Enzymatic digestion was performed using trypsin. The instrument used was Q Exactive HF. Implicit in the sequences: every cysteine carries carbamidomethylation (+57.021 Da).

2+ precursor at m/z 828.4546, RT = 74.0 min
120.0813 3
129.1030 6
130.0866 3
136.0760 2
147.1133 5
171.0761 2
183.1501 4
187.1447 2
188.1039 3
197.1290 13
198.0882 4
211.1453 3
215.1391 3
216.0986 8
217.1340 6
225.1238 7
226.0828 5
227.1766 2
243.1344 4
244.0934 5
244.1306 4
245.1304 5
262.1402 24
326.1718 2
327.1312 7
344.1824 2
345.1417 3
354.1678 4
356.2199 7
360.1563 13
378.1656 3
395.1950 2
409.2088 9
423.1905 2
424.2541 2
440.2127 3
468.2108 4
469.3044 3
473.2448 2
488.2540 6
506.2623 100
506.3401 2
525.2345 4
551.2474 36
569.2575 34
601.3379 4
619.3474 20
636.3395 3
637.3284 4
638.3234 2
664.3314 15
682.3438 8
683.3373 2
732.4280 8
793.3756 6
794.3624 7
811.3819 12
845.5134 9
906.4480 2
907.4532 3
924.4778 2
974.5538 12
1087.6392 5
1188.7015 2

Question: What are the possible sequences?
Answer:
1) [Gln->pyro-Glu]-QIENTLELLLPFDK (0.99)

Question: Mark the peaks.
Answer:
| m/z | ion |
|---|---|
| 506.2623 | y4 |
| 551.2474 | b5-H2O |
| 569.2575 | b5 |
| 262.1402 | y2 |
| 619.3474 | y5 |
| 664.3314 | b6-H2O |
| 360.1563 | int(PFD) |
| 197.1290 | a2 |
| 811.3819 | b7 |
| 974.5538 | y8 |
| 409.2088 | y3 |
| 845.5134 | y7 |
| 216.0986 | int(NT) |
| 732.4280 | y6 |
| 682.3438 | b6 |
| 794.3624 | b7-NH3 |
| 225.1238 | b2 |
| 356.2199 | int(LEL) |
| 327.1312 | int(ENT-H2O) |
| 217.1340 | int(PF-CO) |
| 488.2540 | y4-H2O |
| 793.3756 | b7-H2O |
| 129.1030 | y1-H2O |
| 244.0934 | int(EN) |
| 1087.6392 | y9 |
| 147.1133 | y1 |
| 245.1304 | int(PF) |
| 226.0828 | int(EN-H2O) |
| 243.1344 | int(IE) |
| 183.1501 | int(LP-CO) |
| 354.1678 | b3 |
| 198.0882 | int(NT-H2O) |
| 601.3379 | y5-H2O |
| 244.1306 | y2-H2O |
| 468.2108 | b4 |
| 120.0813 | immonium F |
| 211.1453 | int(LP) |
| 469.3044 | int(LELL) |
| 215.1391 | int(TL) |
| 907.4532 | b8-NH3 |
| 345.1417 | int(ENT) |
| 130.0866 | y1-NH3 |
| 188.1039 | int(NT-CO) |
| 440.2127 | a4 |
| 344.1824 | int(TLE) |
| 906.4480 | b8-H2O |
| 924.4778 | b8 |
| 187.1447 | int(TL-CO) |
| 326.1718 | a3 |
| 227.1766 | int(LL) |
| 1188.7015 | y10 |